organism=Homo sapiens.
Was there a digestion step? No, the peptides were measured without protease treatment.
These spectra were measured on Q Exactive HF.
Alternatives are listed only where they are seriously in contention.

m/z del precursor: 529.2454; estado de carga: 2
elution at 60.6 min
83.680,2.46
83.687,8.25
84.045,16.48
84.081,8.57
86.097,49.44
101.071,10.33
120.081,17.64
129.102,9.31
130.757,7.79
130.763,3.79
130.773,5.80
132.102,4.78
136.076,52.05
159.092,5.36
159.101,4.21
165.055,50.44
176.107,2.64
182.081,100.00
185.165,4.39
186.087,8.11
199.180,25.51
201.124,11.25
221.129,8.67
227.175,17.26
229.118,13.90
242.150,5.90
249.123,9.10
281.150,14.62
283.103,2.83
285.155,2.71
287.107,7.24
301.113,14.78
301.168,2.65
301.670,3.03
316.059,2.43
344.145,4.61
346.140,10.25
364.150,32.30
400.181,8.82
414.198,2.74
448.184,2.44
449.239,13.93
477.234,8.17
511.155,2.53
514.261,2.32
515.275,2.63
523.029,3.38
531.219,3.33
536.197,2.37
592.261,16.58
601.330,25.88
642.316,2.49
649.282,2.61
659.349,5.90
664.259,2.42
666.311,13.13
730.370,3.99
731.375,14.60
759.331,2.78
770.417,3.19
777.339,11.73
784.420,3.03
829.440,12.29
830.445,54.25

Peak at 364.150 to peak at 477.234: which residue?
The gap amounts to 113.084; the matching residue is leucine or isoleucine (L/I) at residue mass 113.084.

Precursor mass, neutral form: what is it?
Mass (neutral) 1056.476 Da, computed as (m/z − 1.00728) × 2.

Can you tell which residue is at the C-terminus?
Tyrosine, symbol Y.

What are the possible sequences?
FTDIDGQVY
Estimated probability: 0.99
Runners-up: n/a

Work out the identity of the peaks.
m/z 182.081: y1
m/z 136.076: imm. Y
m/z 86.097: imm. L/I
m/z 364.150: b3
m/z 120.081: imm. F
m/z 592.261: b5
m/z 84.045: imm. Q-NH3
m/z 301.113: int. DGQ
m/z 281.150: y2
m/z 449.239: a4
m/z 229.118: int. DI
m/z 777.339: b7
m/z 201.124: int. DI-CO
m/z 101.071: imm. Q
m/z 346.140: b3-H2O
m/z 249.123: b2
m/z 400.181: int. DGQV
m/z 221.129: a2
m/z 477.234: b4
m/z 186.087: int. GQ
m/z 344.145: int. DID
m/z 759.331: b7-H2O
m/z 414.198: int. IDGQ
m/z 285.155: int. GQV
m/z 649.282: b6

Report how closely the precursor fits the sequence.
A theoretical m/z of 529.2455 puts the error at -0.1 ppm.

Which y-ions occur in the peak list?
y1 and y2.

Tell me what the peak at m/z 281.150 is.
The peak at m/z 281.150 belongs to y2, i.e. the last 2 residues (VY), charge 1+.

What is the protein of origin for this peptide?
WD repeat-containing protein 11 (WDR11, Q9BZH6), residues 681 to 689.